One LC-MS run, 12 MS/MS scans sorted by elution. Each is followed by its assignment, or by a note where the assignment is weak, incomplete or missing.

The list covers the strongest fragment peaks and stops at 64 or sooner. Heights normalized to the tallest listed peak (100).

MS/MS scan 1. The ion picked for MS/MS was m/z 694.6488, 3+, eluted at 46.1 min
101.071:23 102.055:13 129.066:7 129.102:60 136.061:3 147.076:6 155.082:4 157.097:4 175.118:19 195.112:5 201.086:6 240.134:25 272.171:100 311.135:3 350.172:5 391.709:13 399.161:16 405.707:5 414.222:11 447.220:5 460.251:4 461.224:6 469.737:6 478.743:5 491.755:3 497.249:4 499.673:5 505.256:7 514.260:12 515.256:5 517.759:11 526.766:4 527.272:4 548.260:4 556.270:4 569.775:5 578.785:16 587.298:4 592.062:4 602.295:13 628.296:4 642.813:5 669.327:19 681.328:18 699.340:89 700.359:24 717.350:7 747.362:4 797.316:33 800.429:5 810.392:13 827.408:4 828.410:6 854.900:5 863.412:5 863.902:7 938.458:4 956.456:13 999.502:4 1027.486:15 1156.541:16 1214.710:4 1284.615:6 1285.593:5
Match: EKADREVQAEQPSSSS(ph)PR at M+1
Match confidence: 85%
Other possibilities: EKADREVQAEQPSSS(ph)SPR at M+1 - 5%; EKADREVQAEQPSS(ph)SSPR at M+1 - 5%
Positional isomers that this scan does not fully resolve.
Modified residues: phosphorylation on S16
Monoisotopic mass: 2079.9222 Da
Explained intensity: 60%
Protein match: RNA-binding motif protein, X-linked 2 (RBMX2, Q9Y388)
Position in protein: 173-190
Precursor neutral mass: 2080.925 Da (M+1 peak)
Ion assignments, taking the likeliest candidate:
101.071	imm Q
102.055	a1
175.118	y1
201.086	internal AE
240.134	b2-H2O
272.171	y2
350.172	y7-H3PO4(2+)
399.161	y7(2+)
405.707	b7-H2O(2+)
469.737	b8-H2O(2+)
478.743	b8(2+)
505.256	b9-H2O(2+)
514.260	b9(2+)
515.256	y5-H3PO4
569.775	b10-H2O(2+)
578.785	b10(2+)
602.295	y6-H3PO4
642.813	b11(2+)
699.340	y7-H3PO4
797.316	y7
827.408	y8-H3PO4
828.410	b7
863.412	y16-H3PO4(2+)
938.458	b8-H2O
1027.486	y10-H3PO4
1156.541	b10
1284.615	b11

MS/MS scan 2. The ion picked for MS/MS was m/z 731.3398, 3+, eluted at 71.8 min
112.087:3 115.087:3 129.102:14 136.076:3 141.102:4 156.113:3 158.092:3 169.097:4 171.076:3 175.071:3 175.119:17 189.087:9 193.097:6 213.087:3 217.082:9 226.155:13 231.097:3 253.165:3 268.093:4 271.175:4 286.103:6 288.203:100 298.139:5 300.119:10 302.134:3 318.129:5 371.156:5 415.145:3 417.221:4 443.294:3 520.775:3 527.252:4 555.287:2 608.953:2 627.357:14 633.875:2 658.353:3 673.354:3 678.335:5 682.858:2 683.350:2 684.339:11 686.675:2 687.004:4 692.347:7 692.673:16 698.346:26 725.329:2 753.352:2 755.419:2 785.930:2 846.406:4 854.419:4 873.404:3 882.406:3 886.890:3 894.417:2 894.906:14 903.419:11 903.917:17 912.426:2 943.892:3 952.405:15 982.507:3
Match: GYSSNYRRS(ph)PERPTGDLR at M+1
Match confidence: 80%
Precursor neutral mass: 2190.998 Da (M+1 peak)
Ion assignments:
112.087	imm R-NH3
136.076	imm Y
158.092	y1-NH3
175.071	internal SS
175.119	y1
193.097	a2
271.175	y2-NH3
288.203	y2
371.156	internal PTGD
520.775	y9(2+)
527.252	b9-H3PO4(2+)
555.287	y10-H3PO4(2+)
658.353	y6
698.346	precursor-H3PO4(3+)
725.329	precursor-NH3(3+)
894.906	b15(2+)
903.419	b16-H3PO4(2+)
903.917	b16-H3PO4(2+)+i
943.892	b16-NH3(2+)
952.405	b16(2+)

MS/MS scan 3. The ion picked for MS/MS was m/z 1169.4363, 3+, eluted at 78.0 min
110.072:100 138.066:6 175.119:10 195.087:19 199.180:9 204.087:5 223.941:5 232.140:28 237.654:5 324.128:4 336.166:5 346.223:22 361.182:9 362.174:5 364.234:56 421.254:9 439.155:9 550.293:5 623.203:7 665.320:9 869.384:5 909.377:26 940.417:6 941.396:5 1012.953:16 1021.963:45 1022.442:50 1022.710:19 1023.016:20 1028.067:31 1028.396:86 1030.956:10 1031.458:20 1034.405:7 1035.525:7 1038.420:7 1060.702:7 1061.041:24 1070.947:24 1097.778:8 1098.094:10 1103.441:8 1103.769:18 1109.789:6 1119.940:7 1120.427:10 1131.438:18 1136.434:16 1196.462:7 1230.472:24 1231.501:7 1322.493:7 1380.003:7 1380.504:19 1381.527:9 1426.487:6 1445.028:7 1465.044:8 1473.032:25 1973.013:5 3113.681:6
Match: LIHGEDS(ph)DS(ph)EGEEEGRGSSGC(cam)SEAGGAGHEEGR at M+2
Match confidence: 90%
Modified residues: phosphorylation on S7, phosphorylation on S9 and carbamidomethylation on C21
Monoisotopic mass: 3503.2842 Da
Explained intensity: 36%
Protein match: (E3-independent) E2 ubiquitin-conjugating enzyme (UBE2O, Q9C0C9)
Position in protein: 81-113
Precursor neutral mass: 3505.287 Da (M+2 peak)
Ion assignments:
110.072	imm H
175.119	y1
199.180	a2
232.140	y2
324.128	internal HGE
346.223	b3-H2O
361.182	y3
364.234	b3
421.254	b4
439.155	internal HGED
550.293	b5
665.320	b6
869.384	y9
909.377	y19(2+)
940.417	y10
1038.420	y21(2+)
1131.438	y23(2+)
1230.472	y25-H3PO4(2+)

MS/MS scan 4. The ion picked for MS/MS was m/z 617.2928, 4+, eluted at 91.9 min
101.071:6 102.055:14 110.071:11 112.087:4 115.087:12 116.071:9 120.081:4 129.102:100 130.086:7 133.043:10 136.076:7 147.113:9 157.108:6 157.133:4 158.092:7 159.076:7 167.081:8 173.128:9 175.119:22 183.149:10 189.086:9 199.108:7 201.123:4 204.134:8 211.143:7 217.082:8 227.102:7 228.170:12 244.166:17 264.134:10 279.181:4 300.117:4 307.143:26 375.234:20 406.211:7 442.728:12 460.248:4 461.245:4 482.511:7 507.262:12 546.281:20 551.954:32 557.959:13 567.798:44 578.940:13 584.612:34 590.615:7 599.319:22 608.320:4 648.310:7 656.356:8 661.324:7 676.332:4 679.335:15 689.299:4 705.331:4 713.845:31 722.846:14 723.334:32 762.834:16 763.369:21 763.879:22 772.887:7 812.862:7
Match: TPKHS(ph)PIKEEPC(cam)GSLSETVC(cam)K at M+2
Match confidence: 65%
Other possibilities: TPKHSPIKEEPC(cam)GS(ph)LSETVC(cam)K at M+2 - 20%
Positional isomers that this scan does not fully resolve.
Protein match: Male-specific lethal 1 homolog (MSL1, Q68DK7)
Position in protein: 358-378
Precursor neutral mass: 2465.142 Da (M+2 peak)
Ion assignments, taking the likeliest candidate:
102.055	imm E
110.071	imm H
129.102	y1-H2O
130.086	y1-NH3
133.043	imm C(cam)
147.113	y1
199.108	b2
307.143	y2
406.211	y3
507.262	y4
723.334	y6
762.834	b13-NH3(2+)

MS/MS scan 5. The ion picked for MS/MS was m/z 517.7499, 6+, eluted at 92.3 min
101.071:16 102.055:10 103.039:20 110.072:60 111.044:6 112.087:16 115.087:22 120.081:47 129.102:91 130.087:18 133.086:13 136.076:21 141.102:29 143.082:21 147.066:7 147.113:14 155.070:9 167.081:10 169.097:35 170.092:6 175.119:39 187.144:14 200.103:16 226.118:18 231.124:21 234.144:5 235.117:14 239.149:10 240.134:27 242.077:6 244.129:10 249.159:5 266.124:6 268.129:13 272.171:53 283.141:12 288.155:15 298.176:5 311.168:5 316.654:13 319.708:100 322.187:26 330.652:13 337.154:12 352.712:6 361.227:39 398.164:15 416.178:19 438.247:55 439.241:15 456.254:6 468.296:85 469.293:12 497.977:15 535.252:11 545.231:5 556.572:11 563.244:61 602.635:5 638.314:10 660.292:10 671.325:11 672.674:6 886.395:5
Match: GDKDFPPAAAQVAHQKPHASMDKHPS(ph)PR at M+1
Match confidence: 90%
Modified residues: phosphorylation on S26
Monoisotopic mass: 3099.4498 Da
Explained intensity: 37%
Protein match: Death-associated protein 1 (DAP, P51397)
Position in protein: 66-93
Precursor neutral mass: 3100.456 Da (M+1 peak)
Ion assignments:
101.071	imm Q
110.072	imm H
112.087	imm R-NH3
120.081	imm F
175.119	y1
240.134	internal PAA
272.171	y2
283.141	b3-H2O
288.155	y5-H3PO4(2+)
311.168	internal PAAA
330.652	b6(2+)
398.164	b4-H2O
416.178	b4
438.247	y4-H3PO4
535.252	a5
545.231	b5-H2O
563.244	b5
660.292	b6
671.325	y12-H3PO4(2+)

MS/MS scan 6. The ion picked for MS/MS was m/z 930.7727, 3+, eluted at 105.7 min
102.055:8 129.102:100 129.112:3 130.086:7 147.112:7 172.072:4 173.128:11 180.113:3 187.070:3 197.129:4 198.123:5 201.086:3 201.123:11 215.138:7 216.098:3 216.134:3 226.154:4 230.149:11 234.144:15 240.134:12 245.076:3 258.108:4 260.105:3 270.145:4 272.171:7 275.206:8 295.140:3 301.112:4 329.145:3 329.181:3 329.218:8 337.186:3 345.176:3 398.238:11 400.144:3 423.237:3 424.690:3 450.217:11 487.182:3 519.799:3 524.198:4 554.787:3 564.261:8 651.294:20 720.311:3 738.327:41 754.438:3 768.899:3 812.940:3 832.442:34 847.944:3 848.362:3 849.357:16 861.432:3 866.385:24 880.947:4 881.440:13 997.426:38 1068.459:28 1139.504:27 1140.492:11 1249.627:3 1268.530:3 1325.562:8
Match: VTKS(ph)PQKSTVLTNGEAAMQSSNSESK at M+1
Match confidence: 65%
Other possibilities: VTKS(ph)PQKSTVLTN(deam)GEAAMQSSNSESK - 20%; VTKSPQKS(ph)TVLTNGEAAMQSSNSESK at M+1 - 10%
Protein match: ATP-dependent RNA helicase DDX18 (DDX18, Q9NVP1)
Position in protein: 83-108
Precursor neutral mass: 2789.296 Da (M+1 peak)
Ion assignments, taking the likeliest candidate:
102.055	imm E
129.102	y1-H2O
130.086	y1-NH3
147.112	y1
172.072	internal NG
173.128	a2
187.070	internal GE
197.129	internal LT-H2O
201.086	internal EA
201.123	b2
215.138	internal LT
216.098	internal TN
216.134	y2-H2O
230.149	internal TK
234.144	y2
258.108	internal GEA
260.105	internal MQ
301.112	internal NGE
329.145	internal GEAA
329.181	internal LTN
329.218	b3
345.176	y3-H2O
398.238	b4-H3PO4
424.690	y8-H2O(2+)
450.217	y4
519.799	b10-H3PO4(2+)
564.261	y5
651.294	y6
720.311	y14(2+)
738.327	y7
849.357	y8-NH3
861.432	b16(2+)
866.385	y8
997.426	y9
1068.459	y10
1139.504	y11
1268.530	y12
1325.562	y13

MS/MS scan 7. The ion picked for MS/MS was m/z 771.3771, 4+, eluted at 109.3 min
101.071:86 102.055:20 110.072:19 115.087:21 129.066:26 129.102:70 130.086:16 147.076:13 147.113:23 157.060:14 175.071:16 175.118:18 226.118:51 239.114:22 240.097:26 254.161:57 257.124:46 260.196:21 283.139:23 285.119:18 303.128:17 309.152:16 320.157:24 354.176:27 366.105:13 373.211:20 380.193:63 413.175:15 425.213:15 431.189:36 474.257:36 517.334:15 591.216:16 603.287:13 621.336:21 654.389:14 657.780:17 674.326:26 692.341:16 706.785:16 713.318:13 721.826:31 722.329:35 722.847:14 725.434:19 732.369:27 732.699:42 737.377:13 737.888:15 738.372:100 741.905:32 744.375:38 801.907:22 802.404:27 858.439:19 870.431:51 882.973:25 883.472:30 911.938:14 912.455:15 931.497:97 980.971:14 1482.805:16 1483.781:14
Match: SSQQPST(ph)PQQAPPGQPQQGTFVAHKEIK at M+1
Match confidence: 70%
Other possibilities: SSQQPS(ph)TPQQAPPGQPQQGTFVAHKEIK at M+1 - 20%
Positional isomers that this scan does not fully resolve.
Protein match: Zinc finger CCCH domain-containing protein 18 (ZC3H18, Q86VM9)
Position in protein: 790-817
Precursor neutral mass: 3081.479 Da (M+1 peak)
Ion assignments, taking the likeliest candidate:
101.071	imm Q
102.055	imm E
110.072	imm H
129.102	y1-H2O
130.086	y1-NH3
147.076	a2
147.113	y1
157.060	b2-H2O
175.071	b2
260.196	y2
283.139	internal PGQ
285.119	b3-H2O
303.128	b3
354.176	internal QQP
366.105	internal PST(ph)
380.193	internal PPGQ
413.175	b4-H2O
425.213	internal PQQA
431.189	b4
517.334	y4
591.216	internal PST(ph)PQ
621.336	y17(3+)
654.389	y5
725.434	y6
741.905	y13(2+)
882.973	y16(2+)
883.472	y16(2+)+i
931.497	y17(2+)
1482.805	y13

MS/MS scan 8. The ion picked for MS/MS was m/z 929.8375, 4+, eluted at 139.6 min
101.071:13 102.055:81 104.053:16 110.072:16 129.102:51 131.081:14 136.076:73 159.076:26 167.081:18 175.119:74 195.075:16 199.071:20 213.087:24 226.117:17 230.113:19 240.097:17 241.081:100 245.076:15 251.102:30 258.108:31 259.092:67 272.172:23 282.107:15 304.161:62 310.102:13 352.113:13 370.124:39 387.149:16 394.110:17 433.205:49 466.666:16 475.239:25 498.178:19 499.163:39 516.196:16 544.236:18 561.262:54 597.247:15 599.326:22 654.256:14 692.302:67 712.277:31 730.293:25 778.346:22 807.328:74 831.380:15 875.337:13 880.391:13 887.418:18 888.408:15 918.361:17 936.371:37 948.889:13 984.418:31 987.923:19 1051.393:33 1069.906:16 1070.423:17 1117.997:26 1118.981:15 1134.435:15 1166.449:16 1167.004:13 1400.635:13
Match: QEEEVDYES(ph)EEEEEREGEENDDEDMQEER at M+2
Match confidence: 99%
Modified residues: phosphorylation on S9
Monoisotopic mass: 3713.3116 Da
Explained intensity: 65%
Protein match: DNA-directed RNA polymerase I subunit RPA1 (POLR1A, O95602)
Position in protein: 1421-1449
Precursor neutral mass: 3715.321 Da (M+2 peak)
Ion assignments:
101.071	a1
102.055	imm E
104.053	imm M
136.076	imm Y
175.119	y1
230.113	a2
240.097	b2-H2O
241.081	b2-NH3
245.076	internal DE
258.108	b2
259.092	internal EE
304.161	y2
370.124	b3-NH3
387.149	b3
433.205	y3
498.178	b4-H2O
499.163	b4-NH3
516.196	b4
544.236	y4-NH3
561.262	y4
597.247	b5-H2O
692.302	y5
712.277	b6-H2O
730.293	b6
807.328	y6
875.337	b7-H2O
918.361	y7-H2O
936.371	y7
1051.393	y8
1069.906	y17(2+)
1134.435	y18(2+)

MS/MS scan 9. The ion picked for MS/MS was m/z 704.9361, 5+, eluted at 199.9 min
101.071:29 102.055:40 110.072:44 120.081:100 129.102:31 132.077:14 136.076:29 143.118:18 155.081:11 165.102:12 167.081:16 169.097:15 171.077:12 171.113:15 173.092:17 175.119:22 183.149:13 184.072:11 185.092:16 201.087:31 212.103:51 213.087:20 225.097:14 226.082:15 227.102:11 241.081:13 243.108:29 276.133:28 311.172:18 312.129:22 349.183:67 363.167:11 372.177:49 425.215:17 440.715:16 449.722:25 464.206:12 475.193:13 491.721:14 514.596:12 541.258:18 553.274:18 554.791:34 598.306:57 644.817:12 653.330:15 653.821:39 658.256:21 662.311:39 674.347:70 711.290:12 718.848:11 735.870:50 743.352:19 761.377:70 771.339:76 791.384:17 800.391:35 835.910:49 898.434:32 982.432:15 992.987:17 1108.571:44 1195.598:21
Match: SSHYGGS(ph)LPNVNQIGSGLAEFQSPLHSPLDSSR at M+2
Match confidence: 98%
Modified residues: phosphorylation on S7
Monoisotopic mass: 3517.6263 Da
Explained intensity: 85%
Protein match: CREB-regulated transcription coactivator 2 (CRTC2, Q53ET0)
Position in protein: 64-96
Precursor neutral mass: 3519.644 Da (M+2 peak)
Ion assignments:
101.071	imm Q
102.055	imm E
110.072	imm H
120.081	imm F
136.076	imm Y
143.118	internal IG-CO
167.081	internal SP-H2O
171.113	internal IG
173.092	internal AE-CO
175.119	y1
185.092	internal SP
201.087	internal AE
212.103	internal PN
225.097	internal SH
243.108	internal NQ
276.133	internal FQ
311.172	internal PNV
312.129	b3
349.183	y3
363.167	internal FQS
425.215	internal PNVN
440.715	y8-H2O(2+)
449.722	y8(2+)
464.206	y4
475.193	b4
491.721	b10-H3PO4(2+)
541.258	b11-H3PO4(2+)
553.274	internal PNVNQ
554.791	y10(2+)
598.306	y11(2+)
653.330	y12-H2O(2+)
653.821	y12-NH3(2+)
658.256	b7-H3PO4
662.311	b13-H3PO4(2+)
674.347	y6
711.290	b13(2+)
718.848	b14-H3PO4(2+)
735.870	y13(2+)
761.377	y7
771.339	b8-H3PO4
791.384	y14-H2O(2+)
800.391	y14(2+)
835.910	y15(2+)
898.434	y8
982.432	b10-H3PO4
992.987	y19(2+)
1108.571	y10
1195.598	y11

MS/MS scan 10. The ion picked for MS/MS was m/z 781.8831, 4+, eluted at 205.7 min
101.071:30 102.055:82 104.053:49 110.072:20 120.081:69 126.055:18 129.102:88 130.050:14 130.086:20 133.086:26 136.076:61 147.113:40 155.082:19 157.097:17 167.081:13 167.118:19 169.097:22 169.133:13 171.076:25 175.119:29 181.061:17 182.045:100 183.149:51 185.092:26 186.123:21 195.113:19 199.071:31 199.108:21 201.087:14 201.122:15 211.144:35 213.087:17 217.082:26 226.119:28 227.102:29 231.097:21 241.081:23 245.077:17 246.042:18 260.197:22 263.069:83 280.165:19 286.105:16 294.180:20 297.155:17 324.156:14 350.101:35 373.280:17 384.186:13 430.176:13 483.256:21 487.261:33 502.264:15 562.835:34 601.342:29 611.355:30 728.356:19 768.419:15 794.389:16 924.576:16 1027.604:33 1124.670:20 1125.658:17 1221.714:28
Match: DM(ox)SPLS(ph)ETEMALGKDVTPPPETEVVLIK at M+2
Match confidence: 45%
Other possibilities: DM(ox)SPLSETEMALGKDVT(ph)PPPETEVVLIK at M+2 - 25%; DM(ox)SPLSET(ph)EMALGKDVTPPPETEVVLIK at M+2 - 15%
Positional isomers that this scan does not fully resolve.
Protein match: Microtubule-associated protein 4 (MAP4, P27816)
Position in protein: 505-532
Precursor neutral mass: 3123.503 Da (M+2 peak)
Ion assignments, taking the likeliest candidate:
102.055	imm E
104.053	imm M
129.102	y1-H2O
130.086	y1-NH3
147.113	y1
199.071	b2-CH4SO
260.197	y2
263.069	b2
286.105	b3-CH4SO
324.156	internal PPE
350.101	b3
373.280	y3
562.835	y10(2+)
611.355	y11(2+)
1027.604	y9
1221.714	y11

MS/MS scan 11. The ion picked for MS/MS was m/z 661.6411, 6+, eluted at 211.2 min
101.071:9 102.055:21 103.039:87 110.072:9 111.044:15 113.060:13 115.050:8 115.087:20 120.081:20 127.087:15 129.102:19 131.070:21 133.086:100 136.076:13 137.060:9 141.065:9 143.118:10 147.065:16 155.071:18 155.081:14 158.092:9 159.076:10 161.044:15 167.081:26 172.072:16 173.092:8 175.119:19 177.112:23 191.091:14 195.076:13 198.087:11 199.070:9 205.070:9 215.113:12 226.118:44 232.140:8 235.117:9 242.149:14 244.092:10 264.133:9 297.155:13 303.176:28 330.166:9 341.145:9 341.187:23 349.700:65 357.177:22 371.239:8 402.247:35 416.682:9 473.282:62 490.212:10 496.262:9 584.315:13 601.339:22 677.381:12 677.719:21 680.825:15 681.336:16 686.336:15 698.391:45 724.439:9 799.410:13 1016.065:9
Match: LQDISELLATGAGLS(ph)ESEAEPDGDHNIT(ph)ELPQAVAGR at M+1
Match confidence: 25%
Other possibilities: LQDISELLATGAGLSES(ph)EAEPDGDHNIT(ph)ELPQAVAGR at M+1 - 20%; LQDISELLAT(ph)GAGLSESEAEPDGDHNIT(ph)ELPQAVAGR at M+1 - 20%; LQDISELLATGAGLS(ph)ES(ph)EAEPDGDHNITELPQAVAGR at M+1 - 10%
Positional isomers that this scan does not fully resolve.
Precursor neutral mass: 3963.803 Da (M+1 peak)
Ion assignments, taking the likeliest candidate:
101.071	imm Q
102.055	imm E
110.072	imm H
158.092	y1-NH3
175.119	y1
215.113	y2-NH3
232.140	y2
242.149	b2
297.155	internal PQA
303.176	y3
330.166	internal ISE
341.187	y7-NH3(2+)
349.700	y7(2+)
357.177	b3
402.247	y4
473.282	y5
584.315	y6-NH3
601.339	y6
686.336	b6
698.391	y7
799.410	b7

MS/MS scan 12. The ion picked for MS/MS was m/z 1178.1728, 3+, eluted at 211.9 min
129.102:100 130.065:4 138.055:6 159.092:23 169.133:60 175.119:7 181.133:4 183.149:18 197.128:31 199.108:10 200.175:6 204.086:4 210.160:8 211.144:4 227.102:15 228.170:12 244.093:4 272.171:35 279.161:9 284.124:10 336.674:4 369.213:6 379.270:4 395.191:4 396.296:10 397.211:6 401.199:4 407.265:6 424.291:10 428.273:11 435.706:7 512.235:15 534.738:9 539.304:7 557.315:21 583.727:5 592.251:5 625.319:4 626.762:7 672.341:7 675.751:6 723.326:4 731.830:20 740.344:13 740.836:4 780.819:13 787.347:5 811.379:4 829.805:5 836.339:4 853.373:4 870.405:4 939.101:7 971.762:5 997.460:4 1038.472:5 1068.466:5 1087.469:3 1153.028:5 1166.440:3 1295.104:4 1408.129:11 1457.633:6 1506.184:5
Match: KVPVPEGLDLDAWINEPLS(ph)DS(ph)ES(ph)EDERPR
Match confidence: 80%
Precursor neutral mass: 3531.497 Da
Ion assignments:
159.092	imm W
175.119	y1
200.175	a2
210.160	b2-H2O
211.144	b2-NH3
228.170	b2
272.171	y2
279.161	y4(2+)
284.124	internal PEG
336.674	y5(2+)
396.296	a4
397.211	internal PEGL
401.199	y6(2+)
407.265	b4-NH3
424.291	b4
428.273	y3
435.706	y7-H3PO4(2+)
512.235	internal PEGLD
539.304	y4-H2O
557.315	y4
583.727	y9-H3PO4(2+)
625.319	internal PEGLDL
672.341	y5
829.805	y13-H3PO4(2+)
870.405	y7-H3PO4
1166.440	y9-H3PO4

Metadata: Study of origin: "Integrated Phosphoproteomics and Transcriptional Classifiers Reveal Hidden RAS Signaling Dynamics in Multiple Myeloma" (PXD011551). The sample derives from Homo sapiens. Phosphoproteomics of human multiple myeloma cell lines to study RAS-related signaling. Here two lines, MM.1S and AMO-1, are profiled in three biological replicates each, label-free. Experimental condition: health: multiple myeloma; strain: AMO-1; extract: phosphopeptide enrichment (Fe3+-IMAC). The digest was prepared with trypsin. Note that the data were acquired on Q Exactive Plus with HCD fragmentation.